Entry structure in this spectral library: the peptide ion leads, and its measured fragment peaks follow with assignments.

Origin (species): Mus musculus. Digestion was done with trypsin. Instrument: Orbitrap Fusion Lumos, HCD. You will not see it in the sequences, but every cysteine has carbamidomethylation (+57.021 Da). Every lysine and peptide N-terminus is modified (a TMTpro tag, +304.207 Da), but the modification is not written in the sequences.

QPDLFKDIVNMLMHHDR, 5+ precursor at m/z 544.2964
(110.071,6) "imm H"
(120.081,39) "imm F"
(175.119,21) "y1"
(178.262,4)
(185.092,10) "int PD-CO"
(201.123,17) "int DL-CO"
(203.143,3)
(213.087,32) "int PD"
(214.118,11) "int VN"
(218.096,3) "int NM-CO"
(229.118,8) "int DL"
(230.171,4)
(233.165,4)
(243.156,5)
(246.091,4) "int NM"
(248.194,3)
(280.166,11)
(282.636,6) "y4(2+)"
(290.146,7) "y2"
(305.215,31) "whole tag"
(322.241,12)
(323.180,3)
(326.171,6) "int PDL"
(345.159,5) "int VNM"
(348.156,4) "y5(2+)"
(348.206,9)
(348.257,3)
(359.174,4) "int NML"
(388.288,24)
(390.750,5)
(404.698,5) "y6(2+)"
(405.278,14) "a1"
(410.178,4) "y3-NH3"
(427.205,17) "y3"
(427.235,5)
(432.272,8)
(433.273,100) "b1"
(461.305,8)
(470.218,5) "y7(2+)"
(510.788,4)
(527.240,10) "y8(2+)"
(548.336,26) "int KD"
(564.264,26) "y4"
(576.775,14) "y9(2+)"
(580.378,8) "int FK"
(604.990,6) "y12(3+)"
(628.327,5) "b3-NH3"
(644.351,4)
(645.353,60) "b3"
(654.013,3) "y13(3+)"
(661.421,14) "int KDI"
(690.830,6) "y11(2+)"
(695.304,35) "y5"
(695.405,25) "int FKD"
(726.921,10) "b7(2+)"
(730.443,3) "a4"
(758.438,23) "b4"
(808.388,24) "y6"
(808.488,10) "int DLFK"
(939.429,13) "y7"
(1036.447,4) "y8-NH3"
(1053.473,26) "y8"
(1064.441,3)
(1152.540,11) "y9"
Posterior probability: 0.99

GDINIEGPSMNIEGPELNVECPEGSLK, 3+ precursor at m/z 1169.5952
(101.405,3)
(102.067,3)
(106.647,3)
(107.415,3)
(109.352,4)
(114.173,3)
(124.062,4)
(144.605,4)
(155.081,10) "int GP"
(158.964,6)
(167.034,4)
(178.258,100)
(178.268,26)
(190.407,5)
(195.356,5)
(214.119,6) "int NV"
(224.103,9)
(227.103,25) "int PE"
(228.135,5) "int IN"
(262.842,6)
(284.124,12) "int EGP"
(290.270,6)
(340.186,9) "int PEL"
(451.321,34) "y1"
(477.262,21) "b2"
(564.404,13) "y2"
(590.345,9) "b3"
(636.147,7)
(651.436,10) "y3"
(704.327,9)
(704.390,50) "b4"
(708.454,19) "y4"
(773.402,6)
(789.480,15) "a5"
(817.473,30) "b5"
(837.500,7) "y5"
(898.513,6)
(933.555,7)
(934.555,50) "y6"
(946.517,52) "b6"
(973.939,7)
(1003.537,30) "b7"
(1040.448,7)
(1094.584,23) "y7"
(1187.616,10) "b9"
(1223.629,11) "y8"
(1326.500,6)
(1473.099,6)
Posterior probability: 0.99